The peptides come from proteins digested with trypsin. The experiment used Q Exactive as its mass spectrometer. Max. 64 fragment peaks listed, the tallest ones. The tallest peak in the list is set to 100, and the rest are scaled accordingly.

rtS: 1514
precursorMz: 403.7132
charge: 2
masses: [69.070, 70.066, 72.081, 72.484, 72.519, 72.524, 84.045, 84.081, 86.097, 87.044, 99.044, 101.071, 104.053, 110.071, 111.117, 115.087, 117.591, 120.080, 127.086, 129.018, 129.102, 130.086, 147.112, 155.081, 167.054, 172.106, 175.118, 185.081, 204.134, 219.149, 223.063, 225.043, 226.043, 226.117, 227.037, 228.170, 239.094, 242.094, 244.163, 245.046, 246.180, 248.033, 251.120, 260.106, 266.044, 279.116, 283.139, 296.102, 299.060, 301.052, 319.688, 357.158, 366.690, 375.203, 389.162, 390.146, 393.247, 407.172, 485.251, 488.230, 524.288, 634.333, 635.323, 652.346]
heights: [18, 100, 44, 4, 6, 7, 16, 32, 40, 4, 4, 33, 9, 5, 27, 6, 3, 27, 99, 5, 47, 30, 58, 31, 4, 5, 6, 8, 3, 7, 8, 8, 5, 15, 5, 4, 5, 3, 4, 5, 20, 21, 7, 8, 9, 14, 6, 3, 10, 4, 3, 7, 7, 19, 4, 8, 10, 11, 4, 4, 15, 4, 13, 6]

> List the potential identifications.
GPQMFVK
Confidence: 0.99

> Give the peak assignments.
immonium P 70.066, immonium V 72.081, immonium Q-NH3 84.045, immonium K-NH3 84.081, immonium Q 101.071, immonium M 104.053, immonium F 120.080, a2+ 127.086, y1-H2O+ 129.102, y1-NH3+ 130.086, y1+ 147.112, b2+ 155.081, int(PQ) 226.117, y2-H2O+ 228.170, y2+ 246.180, int(MF-CO) 251.120, int(QM) 260.106, int(MF) 279.116, b3+ 283.139, int(PQM) 357.158, y6-NH3++ 366.690, y6++ 375.203, y3+ 393.247, int(QMF) 407.172, y4+ 524.288, y5-NH3+ 635.323, y5+ 652.346

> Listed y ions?
y1, y2, y3, y4, y5 and y6.

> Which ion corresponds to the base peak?
m/z 70.066 is identified as immonium P, representing the immonium ion of proline.

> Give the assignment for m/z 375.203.
That peak, m/z 375.203, is y6++: the last 6 residues (PQMFVK), charge 2+.